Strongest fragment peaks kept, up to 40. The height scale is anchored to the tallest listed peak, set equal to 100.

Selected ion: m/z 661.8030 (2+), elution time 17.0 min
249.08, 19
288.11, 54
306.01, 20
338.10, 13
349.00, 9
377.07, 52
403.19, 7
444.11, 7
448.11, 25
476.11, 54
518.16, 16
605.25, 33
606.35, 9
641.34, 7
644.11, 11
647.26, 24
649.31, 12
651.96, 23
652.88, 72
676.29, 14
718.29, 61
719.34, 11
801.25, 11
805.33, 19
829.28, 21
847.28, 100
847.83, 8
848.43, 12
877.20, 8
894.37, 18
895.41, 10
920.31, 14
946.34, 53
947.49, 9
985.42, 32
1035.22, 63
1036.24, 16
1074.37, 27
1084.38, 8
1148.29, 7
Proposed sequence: (-17.03)-QHGAVEAEDDLR
How sure: 99%
Chemical formula: C54H83N17O22
Monoisotopic mass: 1321.5899 Da
Precursor error: +1.2 ppm
Backbone bonds with an ion: 10 of 11
Precursor neutral mass: 1321.591 Da
Interpreted peaks:
  288.11 y2
  403.19 y3
  518.16 y4
  647.26 y5
  718.29 y6
  847.28 y7
  946.34 y8
  1074.37 y10
  249.08 b2
  306.01 b3
  377.07 b4
  476.11 b5
  605.25 b6
  676.29 b7
  805.33 b8
  920.31 b9
  1035.22 b10
  1148.29 b11
  829.28 y7-H2O
  349.00 a4
  448.11 a5
  652.88 p-H2O^2+
  719.34 y6 M+1
  947.49 y8 M+1
  1036.24 b10 M+1

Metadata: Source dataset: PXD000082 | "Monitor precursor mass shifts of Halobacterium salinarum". The study's record names Halobacterium salinarum and Homo sapiens. Sample conditions: strain: NRC-1; material: gas vesicle-depleted cell lysate; medium: complex Halobacterium medium with trace metals (CM+). Peptides were produced with trypsin as the protease. The measurements used LTQ Orbitrap as the mass spectrometer and CID for fragmentation. Low-resolution MS/MS; allow 0.5 m/z on fragment masses.